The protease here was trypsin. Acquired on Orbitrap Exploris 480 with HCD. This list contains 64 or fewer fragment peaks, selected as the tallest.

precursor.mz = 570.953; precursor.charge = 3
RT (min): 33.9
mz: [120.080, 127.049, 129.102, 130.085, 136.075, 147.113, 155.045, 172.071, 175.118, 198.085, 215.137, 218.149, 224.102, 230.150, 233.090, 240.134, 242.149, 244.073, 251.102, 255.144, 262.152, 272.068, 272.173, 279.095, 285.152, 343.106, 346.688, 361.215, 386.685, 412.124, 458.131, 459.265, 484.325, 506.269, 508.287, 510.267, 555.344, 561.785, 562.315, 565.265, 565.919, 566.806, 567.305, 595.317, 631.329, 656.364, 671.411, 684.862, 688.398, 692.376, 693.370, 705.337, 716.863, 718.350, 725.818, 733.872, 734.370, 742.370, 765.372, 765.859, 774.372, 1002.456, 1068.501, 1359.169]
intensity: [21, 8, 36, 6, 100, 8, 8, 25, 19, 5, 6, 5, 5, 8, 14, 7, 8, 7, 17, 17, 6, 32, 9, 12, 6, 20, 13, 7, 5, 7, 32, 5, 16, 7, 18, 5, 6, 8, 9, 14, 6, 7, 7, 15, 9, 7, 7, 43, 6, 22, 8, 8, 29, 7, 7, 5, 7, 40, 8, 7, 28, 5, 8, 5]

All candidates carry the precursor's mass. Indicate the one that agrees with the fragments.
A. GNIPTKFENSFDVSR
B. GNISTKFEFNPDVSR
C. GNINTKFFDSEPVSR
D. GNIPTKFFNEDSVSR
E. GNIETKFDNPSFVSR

Answer: E
b and y ions matched: 5 for A, 5 for B, 5 for C, 6 for D and 10 for E.

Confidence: very high
Labelled peaks: imm. F (120.080); b2-NH3 (155.045); b2 (172.071); y1 (175.118); y2 (262.152); b3 (285.152); y6++ (346.688); y3 (361.215); y4 (508.287); parent-NH3+++ (565.265); y5 (595.317); y6 (692.376); y12-NH3++ (705.337); b9-NH3 (1002.456); y9 (1068.501)